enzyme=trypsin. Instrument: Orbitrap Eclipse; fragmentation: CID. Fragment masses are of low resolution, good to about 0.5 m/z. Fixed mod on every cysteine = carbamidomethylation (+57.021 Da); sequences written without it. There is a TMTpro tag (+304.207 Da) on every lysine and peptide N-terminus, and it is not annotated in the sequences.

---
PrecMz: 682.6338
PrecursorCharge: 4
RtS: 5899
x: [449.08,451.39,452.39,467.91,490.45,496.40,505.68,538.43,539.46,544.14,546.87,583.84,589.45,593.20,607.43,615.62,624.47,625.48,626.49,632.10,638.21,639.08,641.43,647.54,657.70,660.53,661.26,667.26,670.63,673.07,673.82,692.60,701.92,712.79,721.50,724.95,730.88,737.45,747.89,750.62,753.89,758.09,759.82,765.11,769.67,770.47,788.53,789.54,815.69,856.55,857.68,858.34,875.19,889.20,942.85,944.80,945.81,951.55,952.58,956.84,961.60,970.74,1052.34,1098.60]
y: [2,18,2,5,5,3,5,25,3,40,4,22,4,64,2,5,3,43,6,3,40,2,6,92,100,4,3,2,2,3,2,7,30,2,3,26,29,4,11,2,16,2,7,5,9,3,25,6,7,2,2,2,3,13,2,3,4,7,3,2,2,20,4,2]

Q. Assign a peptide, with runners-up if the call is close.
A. {"IKEIHDGLDFYYSSK": "firm, 99%"}

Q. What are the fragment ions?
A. 451.39 y1, 452.39 y1 M+1, 538.43 y2, 539.46 y2 M+1, 544.14 b9³⁺, 583.84 y12³⁺, 593.20 b10³⁺, 625.48 y3, 626.49 y3 M+1, 647.54 b11³⁺, 701.92 b7²⁺ or b12³⁺, 730.88 b13³⁺, 758.09 b8²⁺, 788.53 y4, 789.54 y4 M+1, 815.69 b9²⁺, 875.19 y12²⁺, 889.20 b10²⁺, 951.55 y5, 952.58 y5 M+1, 970.74 b11²⁺, 1098.60 y6

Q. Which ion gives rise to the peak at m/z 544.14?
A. m/z 544.14 represents b9³⁺, namely the first 9 residues (IKEIHDGLD), charge 3+.